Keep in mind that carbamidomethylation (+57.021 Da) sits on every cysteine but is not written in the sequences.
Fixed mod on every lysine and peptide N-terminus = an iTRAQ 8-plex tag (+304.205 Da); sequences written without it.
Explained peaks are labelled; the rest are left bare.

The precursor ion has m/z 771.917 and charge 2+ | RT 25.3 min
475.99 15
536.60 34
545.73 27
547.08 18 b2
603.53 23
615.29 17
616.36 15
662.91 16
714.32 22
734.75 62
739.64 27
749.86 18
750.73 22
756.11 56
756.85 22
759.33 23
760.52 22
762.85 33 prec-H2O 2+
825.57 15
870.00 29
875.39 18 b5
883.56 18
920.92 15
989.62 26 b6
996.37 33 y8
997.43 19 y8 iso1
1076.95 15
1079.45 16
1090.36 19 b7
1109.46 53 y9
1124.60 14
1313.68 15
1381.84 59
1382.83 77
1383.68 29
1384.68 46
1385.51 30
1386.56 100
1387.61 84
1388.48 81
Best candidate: EISQLNTMFR
Posterior probability: 0.90
Could also be: n/a
Molecular formula: C60[13C]7H111N18[15N]O20S
Matched intensity: 17%
Source protein: Lon protease homolog, mitochondrial (PIM1, P36775)
Position in protein: 408-417
Order not fixed by the main ion series: S3-L5, M8-R10

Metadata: The sample was obtained from Saccharomyces cerevisiae. Yeast digests labelled with TMTpro following the SL-TMT protocol; analysed on Orbitrap Fusion/Fusion Lumos by real-time search SPS-MS3 or high-resolution MS2. The peptides result from digestion with trypsin. Fragmentation used: CID. Fragment tolerance: 0.5 m/z.